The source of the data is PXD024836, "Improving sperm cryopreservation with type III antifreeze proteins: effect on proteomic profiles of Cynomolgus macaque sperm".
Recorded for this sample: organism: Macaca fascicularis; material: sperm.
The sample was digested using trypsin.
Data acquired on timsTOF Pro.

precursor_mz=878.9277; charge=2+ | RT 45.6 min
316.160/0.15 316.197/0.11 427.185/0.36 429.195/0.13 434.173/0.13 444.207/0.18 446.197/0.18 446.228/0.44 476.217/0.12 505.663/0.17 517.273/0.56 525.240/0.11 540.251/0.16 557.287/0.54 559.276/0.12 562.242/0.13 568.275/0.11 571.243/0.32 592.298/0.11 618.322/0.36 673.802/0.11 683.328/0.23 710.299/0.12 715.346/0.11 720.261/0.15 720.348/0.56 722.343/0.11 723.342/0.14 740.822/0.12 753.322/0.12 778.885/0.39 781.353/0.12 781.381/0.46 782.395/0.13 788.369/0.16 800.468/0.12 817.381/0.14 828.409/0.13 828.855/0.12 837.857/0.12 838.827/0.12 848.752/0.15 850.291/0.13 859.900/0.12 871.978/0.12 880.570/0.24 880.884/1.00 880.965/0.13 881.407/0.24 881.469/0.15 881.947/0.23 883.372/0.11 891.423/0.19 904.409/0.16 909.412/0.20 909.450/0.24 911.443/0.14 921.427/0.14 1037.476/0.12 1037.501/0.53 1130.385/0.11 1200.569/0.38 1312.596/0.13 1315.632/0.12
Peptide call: SNLELYQQYTAMAPK
Probability correct: 0.99
Error: -5.3 ppm
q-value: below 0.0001
Measured neutral mass: 1755.841 Da
Ion assignments: {"720.348": "b6", "517.273": "y5", "557.287": "b5", "1037.501": "y9", "781.381": "y7", "446.228": "y8-H2O^2", "1200.569": "y10", "427.185": "b4-NH3", "618.322": "y6", "909.450": "y8", "891.423": "y8-H2O", "444.207": "b4"}